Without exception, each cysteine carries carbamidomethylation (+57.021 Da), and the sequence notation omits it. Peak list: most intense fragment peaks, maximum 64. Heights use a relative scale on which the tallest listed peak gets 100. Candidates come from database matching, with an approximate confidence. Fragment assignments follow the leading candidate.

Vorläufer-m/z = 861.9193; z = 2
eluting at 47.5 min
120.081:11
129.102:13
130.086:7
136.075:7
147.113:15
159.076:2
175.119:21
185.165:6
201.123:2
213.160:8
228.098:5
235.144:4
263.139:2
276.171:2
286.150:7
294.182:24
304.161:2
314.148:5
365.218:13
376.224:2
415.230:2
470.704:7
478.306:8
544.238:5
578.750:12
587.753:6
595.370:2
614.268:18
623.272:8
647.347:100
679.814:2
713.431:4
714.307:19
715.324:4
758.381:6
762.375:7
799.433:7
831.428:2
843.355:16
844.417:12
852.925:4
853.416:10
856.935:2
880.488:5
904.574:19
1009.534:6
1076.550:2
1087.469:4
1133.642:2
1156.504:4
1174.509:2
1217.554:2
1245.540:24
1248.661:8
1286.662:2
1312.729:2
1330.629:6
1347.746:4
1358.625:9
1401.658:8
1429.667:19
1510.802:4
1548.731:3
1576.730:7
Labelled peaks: 147.113 is y1 +K; 294.182 is y2 +F; 365.218 is y3 +A; 478.306 is y4 +L; 880.488 is y8; 1009.534 is y9 +E; 286.150 is b2 +RE; 714.307 is b6; 843.355 is b7 +E; 470.704 is b8++ +P; 1087.469 is b9 +F; 544.238 is b9++; 1174.509 is b10 +S; 587.753 is b10++; 1245.540 is b11 +A; 623.272 is b11++; 1358.625 is b12 +L; 679.814 is b12++; 1429.667 is b13 +A; 1576.730 is b14 +F; 129.102 is y1-H2O; 130.086 is y1-NH3; 276.171 is y2-H2O; 1548.731 is y14-H2O; 578.750 is b10-H2O++; 614.268 is b11-H2O++; 1330.629 is a12; 1401.658 is a13; 159.076 is int SA; 120.081 is immonium F
Best match: REPSEDEPFSALAFK
Reliability: 99%
Modifications: none
Calculated mass: 1721.8261 Da
Error: -1.2 ppm
Share of listed intensity explained: 51%
Bond coverage: 10 of 14
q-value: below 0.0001
Source protein: Elongation factor G (fusA, Q0RRS4)
Position in protein: 304-318
Residues whose order the peaks leave open: R1-E2, P3-D6

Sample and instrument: Species of origin: Frankia alni ACN14a. Experimental condition: strain: ACN14a. Digestion protease: trypsin. MS/MS acquired on Q Exactive.